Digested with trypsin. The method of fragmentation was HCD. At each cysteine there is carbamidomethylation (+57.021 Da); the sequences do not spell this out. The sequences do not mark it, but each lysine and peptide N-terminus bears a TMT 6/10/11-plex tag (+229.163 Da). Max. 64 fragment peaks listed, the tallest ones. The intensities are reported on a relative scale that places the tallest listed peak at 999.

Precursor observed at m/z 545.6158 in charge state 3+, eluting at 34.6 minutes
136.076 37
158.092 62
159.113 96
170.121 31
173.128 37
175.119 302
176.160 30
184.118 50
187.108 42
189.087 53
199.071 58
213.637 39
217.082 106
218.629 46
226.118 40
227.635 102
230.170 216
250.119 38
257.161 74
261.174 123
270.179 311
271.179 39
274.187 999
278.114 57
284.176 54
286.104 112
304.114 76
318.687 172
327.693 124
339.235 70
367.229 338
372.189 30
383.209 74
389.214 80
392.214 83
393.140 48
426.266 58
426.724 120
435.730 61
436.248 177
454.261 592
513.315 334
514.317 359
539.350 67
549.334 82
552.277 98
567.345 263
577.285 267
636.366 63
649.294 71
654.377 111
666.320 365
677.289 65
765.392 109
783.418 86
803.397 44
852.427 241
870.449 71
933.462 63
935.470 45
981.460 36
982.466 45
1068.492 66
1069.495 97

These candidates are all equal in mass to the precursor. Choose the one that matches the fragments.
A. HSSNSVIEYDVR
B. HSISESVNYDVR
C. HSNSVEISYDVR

Answer: B

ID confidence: 0.99
Identified fragments:
mz,ion
175.119,y1
274.187,y2
389.214,y3
552.277,y4
666.320,y5
765.392,y6
852.427,y7
981.460,y8
1068.492,y9
367.229,b1
184.118,b1++
454.261,b2
227.635,b2++
567.345,b3
284.176,b3++
654.377,b4
327.693,b4++
783.418,b5
392.214,b5++
870.449,b6
435.730,b6++
158.092,y1-NH3
257.161,y2-NH3
372.189,y3-NH3
649.294,y5-NH3
436.248,b2-H2O
218.629,b2-H2O++
549.334,b3-H2O
636.366,b4-H2O
318.687,b4-H2O++
383.209,b5-H2O++
426.724,b6-H2O++
339.235,a1
426.266,a2
539.350,a3
159.113,int(SV-CO)
187.108,int(SV)
189.087,int(SE-CO)
199.071,int(SE-H2O)
217.082,int(SE)
250.119,int(NY-CO)
278.114,int(NY)
286.104,int(SES-H2O)
304.114,int(SES)
393.140,int(NYD)
136.076,imm. Y
230.170,intact tag